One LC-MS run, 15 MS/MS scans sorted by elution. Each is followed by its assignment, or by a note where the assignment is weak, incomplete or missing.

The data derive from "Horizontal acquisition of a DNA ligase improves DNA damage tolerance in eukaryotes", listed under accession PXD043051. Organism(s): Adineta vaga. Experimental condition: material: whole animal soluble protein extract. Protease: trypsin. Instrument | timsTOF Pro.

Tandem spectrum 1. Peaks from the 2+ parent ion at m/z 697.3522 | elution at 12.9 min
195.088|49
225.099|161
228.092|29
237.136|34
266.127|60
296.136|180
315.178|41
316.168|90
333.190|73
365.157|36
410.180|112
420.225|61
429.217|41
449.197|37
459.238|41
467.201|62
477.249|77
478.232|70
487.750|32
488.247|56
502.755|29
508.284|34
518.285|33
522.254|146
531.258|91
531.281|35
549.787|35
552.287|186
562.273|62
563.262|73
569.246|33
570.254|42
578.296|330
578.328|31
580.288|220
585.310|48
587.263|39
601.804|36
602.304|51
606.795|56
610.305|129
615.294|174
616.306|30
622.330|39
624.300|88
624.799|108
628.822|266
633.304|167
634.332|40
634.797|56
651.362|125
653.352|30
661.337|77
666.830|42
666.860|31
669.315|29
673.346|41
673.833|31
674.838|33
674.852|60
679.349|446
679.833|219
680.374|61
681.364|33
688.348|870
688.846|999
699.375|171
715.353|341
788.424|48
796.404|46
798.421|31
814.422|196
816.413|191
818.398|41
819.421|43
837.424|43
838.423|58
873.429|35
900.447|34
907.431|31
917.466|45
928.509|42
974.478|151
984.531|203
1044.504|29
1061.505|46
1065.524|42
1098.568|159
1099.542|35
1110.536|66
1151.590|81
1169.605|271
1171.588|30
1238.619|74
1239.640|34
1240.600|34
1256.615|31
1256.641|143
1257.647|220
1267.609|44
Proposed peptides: unidentified

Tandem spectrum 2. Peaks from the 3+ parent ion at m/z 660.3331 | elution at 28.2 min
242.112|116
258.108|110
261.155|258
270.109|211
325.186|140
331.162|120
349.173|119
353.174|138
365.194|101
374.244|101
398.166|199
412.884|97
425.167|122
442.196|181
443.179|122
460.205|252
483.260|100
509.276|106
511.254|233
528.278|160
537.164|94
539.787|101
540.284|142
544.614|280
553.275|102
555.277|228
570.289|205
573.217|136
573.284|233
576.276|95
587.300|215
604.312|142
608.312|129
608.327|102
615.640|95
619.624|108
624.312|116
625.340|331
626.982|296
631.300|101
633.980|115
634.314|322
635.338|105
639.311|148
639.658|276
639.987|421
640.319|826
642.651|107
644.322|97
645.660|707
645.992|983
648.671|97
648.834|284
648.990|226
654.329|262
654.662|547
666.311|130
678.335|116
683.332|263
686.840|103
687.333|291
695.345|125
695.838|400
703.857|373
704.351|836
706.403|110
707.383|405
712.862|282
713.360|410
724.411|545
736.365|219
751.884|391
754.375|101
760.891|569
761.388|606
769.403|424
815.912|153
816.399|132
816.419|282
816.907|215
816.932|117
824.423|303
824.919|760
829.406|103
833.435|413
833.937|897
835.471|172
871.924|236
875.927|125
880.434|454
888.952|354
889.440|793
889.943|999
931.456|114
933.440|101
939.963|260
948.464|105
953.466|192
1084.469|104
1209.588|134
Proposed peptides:
1. TTE(-h2o)QLQAEEDKVNHLNK, moderate, 70%
2. T(-h2o)TEQLQAEEDKVNHLNK, very weak, 10%
3. TT(-h2o)EQLQAEEDKVNHLNK, very weak, 5%
Identified fragments under the best match:
261.155  y2
365.194  internal-NHL
374.244  y3
425.167  b4-NH3
442.196  b4
539.787  y9-H2O^2
540.284  y9-NH3^2
555.277  b5
604.312  y10-H2O^2
608.312  y5-NH3
625.340  y5
640.319  y11-NH3^2
648.834  y11^2
654.329  parent-H2O^3
654.662  parent-NH3^3
666.311  b6-NH3
683.332  b6
703.857  y12-H2O^2
704.351  y12-NH3^2
707.383  y6-NH3
712.862  y12^2
713.360  y12^2 isotope
724.411  y6
736.365  b7-H2O
754.375  b7
760.891  y13-NH3^2
761.388  y13-NH3^2 isotope
769.403  y13^2
824.423  y14-H2O^2
824.919  y14-NH3^2
833.435  y14^2
835.471  y7-NH3
880.434  y15-NH3^2
888.952  y15^2

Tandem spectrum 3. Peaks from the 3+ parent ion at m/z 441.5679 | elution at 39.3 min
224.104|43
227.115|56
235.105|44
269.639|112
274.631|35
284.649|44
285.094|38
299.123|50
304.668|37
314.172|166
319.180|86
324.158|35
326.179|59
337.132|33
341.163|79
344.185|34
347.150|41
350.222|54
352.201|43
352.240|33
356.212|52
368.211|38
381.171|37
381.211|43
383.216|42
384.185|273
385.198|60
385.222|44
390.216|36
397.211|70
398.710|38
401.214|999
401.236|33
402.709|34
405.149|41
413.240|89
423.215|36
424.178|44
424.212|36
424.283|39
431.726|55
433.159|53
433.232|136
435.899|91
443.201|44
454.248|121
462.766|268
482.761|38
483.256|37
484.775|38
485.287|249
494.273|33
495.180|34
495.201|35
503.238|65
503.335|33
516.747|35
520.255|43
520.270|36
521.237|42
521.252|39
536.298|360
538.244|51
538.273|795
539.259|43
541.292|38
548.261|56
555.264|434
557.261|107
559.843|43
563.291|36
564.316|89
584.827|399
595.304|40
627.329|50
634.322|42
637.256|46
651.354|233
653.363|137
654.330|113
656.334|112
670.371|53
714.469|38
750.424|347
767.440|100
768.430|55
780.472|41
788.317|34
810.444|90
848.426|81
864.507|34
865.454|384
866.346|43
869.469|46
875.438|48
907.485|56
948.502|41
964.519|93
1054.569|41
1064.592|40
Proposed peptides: no peptide assigned

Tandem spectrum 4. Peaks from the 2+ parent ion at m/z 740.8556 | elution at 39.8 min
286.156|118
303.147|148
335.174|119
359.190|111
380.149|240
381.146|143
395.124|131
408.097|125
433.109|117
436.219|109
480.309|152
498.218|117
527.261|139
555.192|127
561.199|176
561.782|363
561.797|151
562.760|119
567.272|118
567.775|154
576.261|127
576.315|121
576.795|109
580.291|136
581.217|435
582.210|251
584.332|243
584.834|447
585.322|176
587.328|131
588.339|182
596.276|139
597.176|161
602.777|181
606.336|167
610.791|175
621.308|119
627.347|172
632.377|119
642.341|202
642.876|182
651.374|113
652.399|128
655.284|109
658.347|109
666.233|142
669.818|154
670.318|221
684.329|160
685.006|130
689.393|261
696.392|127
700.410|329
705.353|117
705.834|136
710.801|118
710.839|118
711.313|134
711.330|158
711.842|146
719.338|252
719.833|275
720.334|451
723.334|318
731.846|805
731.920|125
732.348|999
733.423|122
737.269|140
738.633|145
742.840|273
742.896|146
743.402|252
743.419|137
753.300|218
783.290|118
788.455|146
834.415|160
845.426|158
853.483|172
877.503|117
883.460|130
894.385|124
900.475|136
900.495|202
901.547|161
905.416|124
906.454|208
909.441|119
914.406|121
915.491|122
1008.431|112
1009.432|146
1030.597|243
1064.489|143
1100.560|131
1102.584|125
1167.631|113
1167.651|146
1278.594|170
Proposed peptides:
1. AATDAEAELNGLQR + a sodium ion in place of a proton (+21.982 Da) (site open), weak, 40%
Identified fragments:
286.156  y2-NH3
581.217  b6
587.328  y5
610.791  y11-NH3^2
669.818  y12^2
670.318  y12^2 isotope
700.410  y6
731.846  parent-H2O^2
732.348  parent-NH3^2
883.460  y8-NH3
894.385  b9
900.495  y8
1008.431  b10
1100.560  y10

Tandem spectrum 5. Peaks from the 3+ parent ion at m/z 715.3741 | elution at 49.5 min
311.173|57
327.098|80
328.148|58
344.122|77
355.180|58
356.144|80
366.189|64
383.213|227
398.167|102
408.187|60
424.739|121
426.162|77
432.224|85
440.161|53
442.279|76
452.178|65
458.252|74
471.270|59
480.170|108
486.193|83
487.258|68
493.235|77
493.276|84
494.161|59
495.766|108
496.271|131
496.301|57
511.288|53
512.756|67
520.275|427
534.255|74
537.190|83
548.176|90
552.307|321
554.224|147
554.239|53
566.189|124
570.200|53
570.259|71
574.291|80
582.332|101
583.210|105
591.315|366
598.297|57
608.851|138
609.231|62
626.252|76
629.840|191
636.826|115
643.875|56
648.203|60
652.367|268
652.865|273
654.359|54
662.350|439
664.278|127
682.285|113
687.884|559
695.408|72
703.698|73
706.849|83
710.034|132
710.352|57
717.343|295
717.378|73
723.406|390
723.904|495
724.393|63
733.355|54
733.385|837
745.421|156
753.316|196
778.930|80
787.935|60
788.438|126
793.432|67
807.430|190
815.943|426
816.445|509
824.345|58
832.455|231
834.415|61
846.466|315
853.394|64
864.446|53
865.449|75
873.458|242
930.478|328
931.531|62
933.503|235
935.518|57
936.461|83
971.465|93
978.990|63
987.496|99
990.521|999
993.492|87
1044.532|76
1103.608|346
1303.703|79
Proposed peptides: not identified

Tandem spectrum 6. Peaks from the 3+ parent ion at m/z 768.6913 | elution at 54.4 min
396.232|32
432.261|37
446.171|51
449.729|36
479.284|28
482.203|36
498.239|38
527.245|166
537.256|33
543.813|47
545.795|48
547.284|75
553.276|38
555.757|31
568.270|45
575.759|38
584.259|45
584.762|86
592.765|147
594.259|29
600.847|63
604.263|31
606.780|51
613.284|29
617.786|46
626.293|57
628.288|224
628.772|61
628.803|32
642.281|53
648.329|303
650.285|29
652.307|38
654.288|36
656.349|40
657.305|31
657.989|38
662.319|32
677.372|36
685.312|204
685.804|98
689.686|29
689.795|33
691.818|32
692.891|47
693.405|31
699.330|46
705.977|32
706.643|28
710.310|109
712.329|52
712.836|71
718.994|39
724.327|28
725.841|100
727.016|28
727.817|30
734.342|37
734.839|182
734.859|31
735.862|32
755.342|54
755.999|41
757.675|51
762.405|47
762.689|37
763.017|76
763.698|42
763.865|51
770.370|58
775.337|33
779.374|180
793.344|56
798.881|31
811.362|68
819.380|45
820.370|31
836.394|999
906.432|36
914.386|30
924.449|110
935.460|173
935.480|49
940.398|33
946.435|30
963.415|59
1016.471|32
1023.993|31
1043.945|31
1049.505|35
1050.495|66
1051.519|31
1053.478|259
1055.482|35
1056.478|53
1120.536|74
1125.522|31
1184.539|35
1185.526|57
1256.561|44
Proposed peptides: unidentified

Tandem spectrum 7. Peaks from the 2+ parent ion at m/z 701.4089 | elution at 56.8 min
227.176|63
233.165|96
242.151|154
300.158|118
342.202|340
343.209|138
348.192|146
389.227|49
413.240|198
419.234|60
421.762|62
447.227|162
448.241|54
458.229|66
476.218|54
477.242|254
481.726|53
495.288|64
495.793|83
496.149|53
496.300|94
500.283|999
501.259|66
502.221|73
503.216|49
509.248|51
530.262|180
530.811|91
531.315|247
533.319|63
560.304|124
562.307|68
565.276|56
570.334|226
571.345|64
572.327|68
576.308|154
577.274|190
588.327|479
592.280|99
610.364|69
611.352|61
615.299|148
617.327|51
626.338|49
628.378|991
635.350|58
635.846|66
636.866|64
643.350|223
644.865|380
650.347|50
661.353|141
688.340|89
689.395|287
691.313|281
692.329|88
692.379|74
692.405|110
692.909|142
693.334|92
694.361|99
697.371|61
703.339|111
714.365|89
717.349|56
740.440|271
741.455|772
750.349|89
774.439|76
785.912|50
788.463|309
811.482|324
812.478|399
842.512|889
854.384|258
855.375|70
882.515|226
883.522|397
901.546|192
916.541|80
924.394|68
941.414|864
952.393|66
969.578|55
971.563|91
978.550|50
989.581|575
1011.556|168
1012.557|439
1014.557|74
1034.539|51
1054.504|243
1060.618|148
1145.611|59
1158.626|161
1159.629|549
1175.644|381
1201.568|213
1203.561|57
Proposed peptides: no confident match

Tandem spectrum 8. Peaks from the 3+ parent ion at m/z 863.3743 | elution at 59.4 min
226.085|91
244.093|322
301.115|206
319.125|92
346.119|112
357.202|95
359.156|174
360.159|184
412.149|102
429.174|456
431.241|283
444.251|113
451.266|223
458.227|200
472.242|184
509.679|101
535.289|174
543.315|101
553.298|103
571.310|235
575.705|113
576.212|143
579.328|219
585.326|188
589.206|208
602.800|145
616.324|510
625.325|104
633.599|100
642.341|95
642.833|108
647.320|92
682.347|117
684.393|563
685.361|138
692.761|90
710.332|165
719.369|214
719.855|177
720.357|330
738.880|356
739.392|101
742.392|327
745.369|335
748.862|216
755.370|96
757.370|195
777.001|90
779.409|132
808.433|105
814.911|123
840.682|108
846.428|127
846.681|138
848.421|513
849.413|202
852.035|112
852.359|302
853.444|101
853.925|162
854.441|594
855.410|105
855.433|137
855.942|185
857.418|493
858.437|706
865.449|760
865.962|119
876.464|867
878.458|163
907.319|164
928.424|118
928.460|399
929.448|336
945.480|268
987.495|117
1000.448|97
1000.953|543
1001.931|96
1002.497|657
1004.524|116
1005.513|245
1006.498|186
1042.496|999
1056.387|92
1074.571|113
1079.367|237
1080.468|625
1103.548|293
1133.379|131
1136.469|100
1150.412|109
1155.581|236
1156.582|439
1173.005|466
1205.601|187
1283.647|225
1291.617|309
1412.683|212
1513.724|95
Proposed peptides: unknown

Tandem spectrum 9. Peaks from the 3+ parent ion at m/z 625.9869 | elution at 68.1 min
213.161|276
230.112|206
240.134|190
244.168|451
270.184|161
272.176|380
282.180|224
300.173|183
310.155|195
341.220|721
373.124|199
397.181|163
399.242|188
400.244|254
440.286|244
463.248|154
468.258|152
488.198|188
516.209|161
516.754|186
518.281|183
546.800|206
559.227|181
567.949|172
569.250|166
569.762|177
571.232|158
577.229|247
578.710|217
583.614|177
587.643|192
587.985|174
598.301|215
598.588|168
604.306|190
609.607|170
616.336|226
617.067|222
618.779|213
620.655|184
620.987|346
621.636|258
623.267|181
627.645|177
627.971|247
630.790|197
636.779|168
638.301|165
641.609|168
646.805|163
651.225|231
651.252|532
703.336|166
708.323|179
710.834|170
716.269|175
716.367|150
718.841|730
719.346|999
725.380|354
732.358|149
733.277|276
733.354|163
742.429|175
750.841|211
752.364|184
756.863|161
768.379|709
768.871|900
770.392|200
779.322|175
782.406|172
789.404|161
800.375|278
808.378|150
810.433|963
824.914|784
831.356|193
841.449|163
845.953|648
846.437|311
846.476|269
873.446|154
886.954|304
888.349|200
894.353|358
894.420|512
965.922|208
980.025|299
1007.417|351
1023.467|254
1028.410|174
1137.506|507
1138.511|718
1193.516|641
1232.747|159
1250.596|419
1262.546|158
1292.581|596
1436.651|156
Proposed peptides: not identified

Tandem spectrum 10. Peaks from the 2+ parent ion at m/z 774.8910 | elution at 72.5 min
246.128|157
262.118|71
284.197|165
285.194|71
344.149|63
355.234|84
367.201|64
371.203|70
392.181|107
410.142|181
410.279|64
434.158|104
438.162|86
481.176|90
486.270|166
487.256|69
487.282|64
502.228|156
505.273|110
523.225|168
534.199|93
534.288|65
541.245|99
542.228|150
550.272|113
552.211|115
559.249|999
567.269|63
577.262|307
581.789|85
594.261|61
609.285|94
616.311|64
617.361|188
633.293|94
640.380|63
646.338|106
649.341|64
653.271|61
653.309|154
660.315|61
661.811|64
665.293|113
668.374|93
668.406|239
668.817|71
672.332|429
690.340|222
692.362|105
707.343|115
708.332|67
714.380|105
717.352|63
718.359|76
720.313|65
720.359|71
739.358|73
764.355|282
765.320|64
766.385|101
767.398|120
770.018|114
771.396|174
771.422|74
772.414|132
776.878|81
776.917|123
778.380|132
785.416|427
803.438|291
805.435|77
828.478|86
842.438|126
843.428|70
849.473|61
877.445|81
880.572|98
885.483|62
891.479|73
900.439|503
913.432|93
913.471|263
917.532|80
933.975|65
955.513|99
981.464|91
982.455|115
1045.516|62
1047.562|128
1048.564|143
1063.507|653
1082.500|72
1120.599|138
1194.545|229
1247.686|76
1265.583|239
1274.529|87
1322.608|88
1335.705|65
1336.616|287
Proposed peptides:
1. VIAAMYDLIGET(-h2o)DR, weak, 45%
2. VIAAMYDLIGETD(-h2o)R, very weak, 25%
3. VIAAMYDLIGE(-h2o)TDR, very weak, 20%
Identified fragments under the best match:
284.197  b3
355.234  b4
392.181  internal-YDL
481.176  internal-AMYD
486.270  b5
502.228  y4
523.225  internal-MYDL
541.245  y5-H2O
542.228  y5-NH3
559.249  y5
633.293  y11^2
649.341  b6
668.817  y12^2
672.332  y6
764.355  b7
766.385  parent-NH3^2
767.398  y7-H2O
785.416  y7
877.445  b8
900.439  y8
1047.562  b10
1048.564  b10 isotope
1063.507  y9
1194.545  y10
1265.583  y11
1336.616  y12

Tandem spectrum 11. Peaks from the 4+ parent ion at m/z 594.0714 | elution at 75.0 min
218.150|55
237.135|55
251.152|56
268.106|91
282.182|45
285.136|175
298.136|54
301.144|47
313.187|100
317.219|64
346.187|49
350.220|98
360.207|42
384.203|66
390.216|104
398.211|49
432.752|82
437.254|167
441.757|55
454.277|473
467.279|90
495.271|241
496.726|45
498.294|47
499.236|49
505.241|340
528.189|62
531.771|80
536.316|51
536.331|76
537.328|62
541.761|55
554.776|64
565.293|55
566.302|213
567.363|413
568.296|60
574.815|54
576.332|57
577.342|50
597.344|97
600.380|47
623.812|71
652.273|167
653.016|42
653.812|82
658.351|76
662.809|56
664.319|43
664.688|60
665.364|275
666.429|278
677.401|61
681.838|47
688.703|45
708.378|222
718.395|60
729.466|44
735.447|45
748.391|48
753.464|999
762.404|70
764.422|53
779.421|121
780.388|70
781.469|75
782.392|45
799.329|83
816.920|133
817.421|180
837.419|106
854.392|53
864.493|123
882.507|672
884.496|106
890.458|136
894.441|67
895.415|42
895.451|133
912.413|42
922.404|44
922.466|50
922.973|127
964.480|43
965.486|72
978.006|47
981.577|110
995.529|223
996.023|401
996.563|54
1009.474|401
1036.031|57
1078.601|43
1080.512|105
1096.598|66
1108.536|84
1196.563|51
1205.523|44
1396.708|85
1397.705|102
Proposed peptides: no confident match

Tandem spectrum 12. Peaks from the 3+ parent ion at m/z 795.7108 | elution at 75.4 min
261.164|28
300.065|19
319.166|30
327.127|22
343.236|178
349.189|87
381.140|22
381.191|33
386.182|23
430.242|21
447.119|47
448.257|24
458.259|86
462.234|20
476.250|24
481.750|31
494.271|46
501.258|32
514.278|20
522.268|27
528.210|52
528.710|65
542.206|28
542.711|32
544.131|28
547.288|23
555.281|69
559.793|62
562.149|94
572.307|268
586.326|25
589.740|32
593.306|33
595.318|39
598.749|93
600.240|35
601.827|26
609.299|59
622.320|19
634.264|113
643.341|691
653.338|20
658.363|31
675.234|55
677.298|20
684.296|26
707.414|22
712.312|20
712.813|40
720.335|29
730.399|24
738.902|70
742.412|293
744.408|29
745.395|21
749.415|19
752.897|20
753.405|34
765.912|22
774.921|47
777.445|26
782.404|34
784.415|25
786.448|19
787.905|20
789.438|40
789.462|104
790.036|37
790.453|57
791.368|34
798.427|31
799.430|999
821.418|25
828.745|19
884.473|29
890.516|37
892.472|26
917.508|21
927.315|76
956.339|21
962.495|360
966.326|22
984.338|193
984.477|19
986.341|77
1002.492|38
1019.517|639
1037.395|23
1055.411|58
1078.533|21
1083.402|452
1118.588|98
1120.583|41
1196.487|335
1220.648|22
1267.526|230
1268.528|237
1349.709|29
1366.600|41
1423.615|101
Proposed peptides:
1. C(pyrocam)SSEDLDHGVLAVGYGVANDPVK, moderate, 70%
Identified fragments:
300.065  b3-H2O
343.236  y3
447.119  b4
458.259  y4
481.750  y9^2
501.258  y10-H2O^2
542.206  b10^2
542.711  b10^2 isotope
544.131  b5-H2O
555.281  y5-NH3
559.793  y11^2
562.149  b5
572.307  y5
589.740  b11-H2O^2
595.318  y12^2
598.749  b11^2
634.264  b12^2
643.341  y6
675.234  b6
712.312  b14^2
742.412  y7
782.404  y8-NH3
789.438  y16-H2O^2
790.036  parent-NH3^3
798.427  y16^2
799.430  y8
927.315  b8
956.339  a9
962.495  y9
966.326  b9-H2O
984.338  b9
1002.492  y10-NH3
1019.517  y10
1055.411  a10
1083.402  b10
1118.588  y11
1196.487  b11
1267.526  b12
1268.528  b12 isotope
1366.600  b13
1423.615  b14

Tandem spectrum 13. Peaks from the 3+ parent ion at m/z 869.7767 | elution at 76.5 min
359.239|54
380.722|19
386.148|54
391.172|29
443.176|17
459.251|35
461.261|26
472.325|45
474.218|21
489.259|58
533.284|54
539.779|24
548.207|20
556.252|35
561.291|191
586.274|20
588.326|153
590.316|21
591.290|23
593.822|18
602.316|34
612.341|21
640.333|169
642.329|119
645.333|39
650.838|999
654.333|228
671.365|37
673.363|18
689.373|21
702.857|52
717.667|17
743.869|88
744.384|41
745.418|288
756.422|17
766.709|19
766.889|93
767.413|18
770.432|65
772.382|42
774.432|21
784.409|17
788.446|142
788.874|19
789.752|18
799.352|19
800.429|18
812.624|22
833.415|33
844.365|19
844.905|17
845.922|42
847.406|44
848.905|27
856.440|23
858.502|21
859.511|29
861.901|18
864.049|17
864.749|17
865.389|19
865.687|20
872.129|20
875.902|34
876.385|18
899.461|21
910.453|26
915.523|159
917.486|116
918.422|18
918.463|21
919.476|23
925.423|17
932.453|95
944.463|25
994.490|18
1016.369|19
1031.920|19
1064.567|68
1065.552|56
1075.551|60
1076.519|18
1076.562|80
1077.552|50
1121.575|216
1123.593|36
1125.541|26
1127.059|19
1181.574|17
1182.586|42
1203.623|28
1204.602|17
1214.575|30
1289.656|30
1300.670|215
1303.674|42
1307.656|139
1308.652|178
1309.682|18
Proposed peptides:
1. THHLVTVEFGWPQC(pam)GVGSEIIAR, moderate, 65%
Identified fragments:
359.239  y3
459.251  b8^2
461.261  a4
472.325  y4
489.259  b4
556.252  internal-PQC(pam)GV
561.291  b10^2
588.326  b5
602.316  y11^2
642.329  y12-NH3^2
645.333  b11-H2O^2
650.838  y12^2
654.333  b11^2
671.365  b6-H2O
689.373  b6
702.857  b12^2
743.869  y13^2
745.418  y7
766.889  b13^2
770.432  b7-H2O
772.382  y14^2
788.446  b7
844.905  b14-H2O^2
845.922  y15^2
899.461  b8-H2O
910.453  y16^2
917.486  b8
1064.567  b9
1075.551  y10
1076.562  y10 isotope
1121.575  b10
1181.574  b21^2
1203.623  y11
1289.656  b11-H2O
1300.670  y12
1307.656  b11
1308.652  b11 isotope

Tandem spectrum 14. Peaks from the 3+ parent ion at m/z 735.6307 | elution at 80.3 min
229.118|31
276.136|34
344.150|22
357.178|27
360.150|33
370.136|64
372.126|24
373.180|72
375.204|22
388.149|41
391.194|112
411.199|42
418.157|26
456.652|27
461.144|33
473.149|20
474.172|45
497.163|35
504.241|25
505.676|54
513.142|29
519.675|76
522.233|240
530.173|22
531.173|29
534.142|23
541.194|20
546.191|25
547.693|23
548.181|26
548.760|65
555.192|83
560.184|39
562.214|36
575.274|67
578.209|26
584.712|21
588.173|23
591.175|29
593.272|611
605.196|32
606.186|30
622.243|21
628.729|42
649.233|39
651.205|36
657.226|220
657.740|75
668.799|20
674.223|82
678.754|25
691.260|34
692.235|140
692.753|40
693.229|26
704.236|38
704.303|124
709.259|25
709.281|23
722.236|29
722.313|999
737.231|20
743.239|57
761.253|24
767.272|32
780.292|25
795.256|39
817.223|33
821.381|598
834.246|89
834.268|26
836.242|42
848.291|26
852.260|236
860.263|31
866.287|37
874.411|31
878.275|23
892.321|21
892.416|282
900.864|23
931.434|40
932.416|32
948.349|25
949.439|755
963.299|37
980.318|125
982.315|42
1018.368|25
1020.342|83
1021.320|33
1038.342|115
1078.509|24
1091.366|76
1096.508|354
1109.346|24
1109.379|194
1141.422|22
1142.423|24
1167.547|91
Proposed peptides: no peptide assigned

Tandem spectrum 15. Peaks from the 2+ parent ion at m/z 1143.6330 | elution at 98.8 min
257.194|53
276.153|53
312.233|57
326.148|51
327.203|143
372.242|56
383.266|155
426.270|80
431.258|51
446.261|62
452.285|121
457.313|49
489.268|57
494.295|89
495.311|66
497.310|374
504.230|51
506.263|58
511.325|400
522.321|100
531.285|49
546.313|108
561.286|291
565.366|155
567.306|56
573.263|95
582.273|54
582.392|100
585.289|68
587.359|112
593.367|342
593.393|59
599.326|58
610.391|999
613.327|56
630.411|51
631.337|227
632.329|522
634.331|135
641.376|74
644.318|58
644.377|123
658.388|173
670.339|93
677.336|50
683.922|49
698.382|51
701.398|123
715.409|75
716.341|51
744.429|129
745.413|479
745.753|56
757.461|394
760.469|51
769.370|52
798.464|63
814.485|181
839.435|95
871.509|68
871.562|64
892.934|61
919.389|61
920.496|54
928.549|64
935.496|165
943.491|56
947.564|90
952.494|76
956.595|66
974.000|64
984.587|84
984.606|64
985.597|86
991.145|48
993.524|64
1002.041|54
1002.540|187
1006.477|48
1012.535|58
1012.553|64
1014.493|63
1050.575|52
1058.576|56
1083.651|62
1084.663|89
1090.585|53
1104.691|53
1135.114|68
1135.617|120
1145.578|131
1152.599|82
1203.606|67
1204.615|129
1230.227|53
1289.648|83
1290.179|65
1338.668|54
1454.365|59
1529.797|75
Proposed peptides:
1. AVLVNIFGGIVNC(cam)AIIAN(deam)GIEK, strong, 90%
Mass error: +2.7 ppm
Identified fragments:
276.153  y2
327.203  internal-LVN
383.266  b4
426.270  internal-VLVN
446.261  y4
497.310  b5
561.286  y5
593.367  b6-NH3
610.391  b6
632.329  y6
745.413  y7
757.461  b7
814.485  b8
871.509  b9
943.491  y18-H2O^2
952.494  y18^2
956.595  a10
984.587  b10
985.597  b10 isotope
993.524  y19-NH3^2
1002.041  y19^2
1058.576  y20^2
1083.651  b11
1135.114  parent-NH3^2
1135.617  parent-NH3^2 isotope
1203.606  y11
1529.797  y15